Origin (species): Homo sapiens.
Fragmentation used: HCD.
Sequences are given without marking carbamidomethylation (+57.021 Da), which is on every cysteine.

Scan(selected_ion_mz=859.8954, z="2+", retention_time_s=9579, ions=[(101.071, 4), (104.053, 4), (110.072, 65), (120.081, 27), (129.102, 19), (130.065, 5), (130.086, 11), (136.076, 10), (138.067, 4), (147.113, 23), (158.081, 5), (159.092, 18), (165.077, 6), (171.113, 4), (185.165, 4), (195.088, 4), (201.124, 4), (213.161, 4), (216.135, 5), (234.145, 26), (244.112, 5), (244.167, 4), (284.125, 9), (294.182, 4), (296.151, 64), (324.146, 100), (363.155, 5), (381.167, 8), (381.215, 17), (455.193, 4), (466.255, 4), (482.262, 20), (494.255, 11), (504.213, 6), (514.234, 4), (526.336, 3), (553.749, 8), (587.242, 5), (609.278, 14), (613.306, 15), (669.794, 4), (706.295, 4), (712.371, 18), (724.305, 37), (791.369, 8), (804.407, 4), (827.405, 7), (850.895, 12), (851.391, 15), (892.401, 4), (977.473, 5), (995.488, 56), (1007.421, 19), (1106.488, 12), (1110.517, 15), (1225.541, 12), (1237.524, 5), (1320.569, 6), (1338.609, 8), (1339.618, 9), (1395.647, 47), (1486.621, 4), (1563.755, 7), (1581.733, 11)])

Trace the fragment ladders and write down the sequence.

The precursor, m/z 859.8954 with charge state 2+, has neutral mass 1717.776 Da.

With water plus a proton (19.018) as the starting point, the y ladder from the C-terminus reads:
y1 147.113: +128.095 = K
y2 234.145: +87.032 = S
y3 381.215: +147.070 = F
y4 482.262: +101.047 = T
y5 613.306: +131.044 = M
y6 712.371: +99.065 = V
y7 827.405: +115.034 = D
y9 995.488: +168.083 = possibly A + P
y10 1110.517: +115.029 = D
y11 1225.541: +115.024 = D
y13 1395.647: +170.106 = possibly A + V, or G + L/I
y14 1581.733: +186.086 = W
Gap between the last y ion and the whole peptide (MH+): 137.05 = H

With a proton (1.007) as the starting point, the b ladder from the N-terminus reads:
b2 324.146: +323.139 = possibly H + W
b3 381.167: +57.021 = G
b4 494.255: +113.088 = L/I
b5 609.278: +115.023 = D
b6 724.305: +115.027 = D
b8 892.401: +168.096 = possibly A + P
b9 1007.421: +115.020 = D
b10 1106.488: +99.067 = V
b11 1237.524: +131.036 = M

Reading, N- to C-terminus: HWGLDD{168.096}DVMTFSK (unresolved stretches are given as masses). Mass does not tell L from I, so L stands for either.

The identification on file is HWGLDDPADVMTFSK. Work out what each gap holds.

PA weighs 168.090, for the gap of 168.096.
Total: 1717.777 Da calculated, 1717.776 Da from the precursor.

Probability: 99%
Identified fragments: b2 at 324.15; Imm-H at 110.07; a2 at 296.15; y9 at 995.49; y13 at 1395.65; b6 at 724.31; Imm-F at 120.08; y2 at 234.15; y1 at 147.11; y4 at 482.26; y1-H2O at 129.10; b9 at 1007.42; y6 at 712.37; Imm-W at 159.09; y3 at 381.22; y5 at 613.31; parent-NH3^2 at 851.39; y10 at 1110.52; b5 at 609.28; b10 at 1106.49; parent-H2O^2 at 850.90; y11 at 1225.54; y1-NH3 at 130.09; y14 at 1581.73; b4 at 494.26; int. DPA at 284.13; b10^2 at 553.75; y14^2 at 791.37; b3 at 381.17; y7 at 827.41; b12-H2O at 1320.57; b9^2 at 504.21; b3-H2O at 363.16; y2-H2O at 216.14; y9-H2O at 977.47; b11 at 1237.52; b12^2 at 669.79; a4 at 466.26; int. GL at 171.11; b6-H2O at 706.30; b8 at 892.40; Imm-M at 104.05; int. PADVM at 514.23